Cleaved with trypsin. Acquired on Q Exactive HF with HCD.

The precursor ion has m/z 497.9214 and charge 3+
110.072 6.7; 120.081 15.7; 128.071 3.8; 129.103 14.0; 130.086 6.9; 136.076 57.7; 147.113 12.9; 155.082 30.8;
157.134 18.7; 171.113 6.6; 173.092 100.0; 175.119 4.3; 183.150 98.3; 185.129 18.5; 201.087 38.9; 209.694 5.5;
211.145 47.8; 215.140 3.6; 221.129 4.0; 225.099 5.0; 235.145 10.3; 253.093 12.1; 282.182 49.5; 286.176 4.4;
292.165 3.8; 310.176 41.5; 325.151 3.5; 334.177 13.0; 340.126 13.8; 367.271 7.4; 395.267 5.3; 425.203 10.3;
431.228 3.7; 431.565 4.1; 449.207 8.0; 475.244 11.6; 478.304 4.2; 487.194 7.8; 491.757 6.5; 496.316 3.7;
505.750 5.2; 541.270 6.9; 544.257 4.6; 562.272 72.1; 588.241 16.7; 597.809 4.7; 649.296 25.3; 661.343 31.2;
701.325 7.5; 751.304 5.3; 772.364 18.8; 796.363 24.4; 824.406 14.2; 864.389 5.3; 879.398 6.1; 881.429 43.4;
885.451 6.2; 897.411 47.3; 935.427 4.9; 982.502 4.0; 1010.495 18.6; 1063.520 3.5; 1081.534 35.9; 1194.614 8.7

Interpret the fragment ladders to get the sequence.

Neutral mass 1490.742 Da (precursor m/z 497.9214, 3+).

y ions, from the C-terminus, starting at water plus a proton (19.018):
y1 147.113: +128.095 = K
y2 310.176: +163.063 = Y
y3 425.203: +115.027 = D
y5 649.296: +224.093 = maybe H + S; order not shown
y6 796.363: +147.067 = F
y7 897.411: +101.048 = T
y8 1010.495: +113.084 = L/I
y9 1081.534: +71.039 = A
y10 1194.614: +113.080 = L/I
Intact peptide (MH+) less the final y ion: 297.14 = a stretch of undetermined residues

Partial sequence: [gap 297.14]LALTF[gap 224.093]DYK. Leu and Ile weigh the same, so both are written L.

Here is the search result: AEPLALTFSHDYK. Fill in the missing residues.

AEP weighs 297.132, for the gap of 297.14.
SH weighs 224.091, for the gap of 224.093.
Whole peptide: calculated 1490.741 Da, measured 1490.742.

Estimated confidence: 0.99
Explained peaks: a2 = 173.092, internal-PL-CO = 183.150, imm. Y = 136.076, internal-PLA = 282.182, internal-PL = 211.145, y7 = 897.411, y2 = 310.176, b2 = 201.087, y9 = 1081.534, y5 = 649.296, y6 = 796.363, internal-LA-CO = 157.134, y8 = 1010.495, internal-LA = 185.129, imm. F = 120.081, y1-H2O = 129.103, internal-SHD = 340.126, y1 = 147.113, internal-HD = 253.093, y3 = 425.203, y10 = 1194.614, y7²⁺ = 449.207, internal-FSHD = 487.194, y1-NH3 = 130.086, y9²⁺ = 541.270, imm. H = 110.072, y7-H2O = 879.398, internal-PLAL = 395.267, y8²⁺ = 505.750, internal-SH = 225.099, y10²⁺ = 597.809, y4-H2O = 544.257, internal-ALT = 286.176, y11³⁺+i = 431.565, y2-H2O = 292.165, internal-PLALT = 496.316, y11³⁺ = 431.228, internal-LT = 215.140, y5²⁺ = 325.151, y9-H2O = 1063.520
Probably co-isolated: IGYVSGWGR, 2+, precursor 497.76. Ions: b2 = 171.113, y1 = 175.119, b3 = 334.177, y4 = 475.244, y5 = 562.272, y6 = 661.343, y7 = 824.406, y8 = 881.429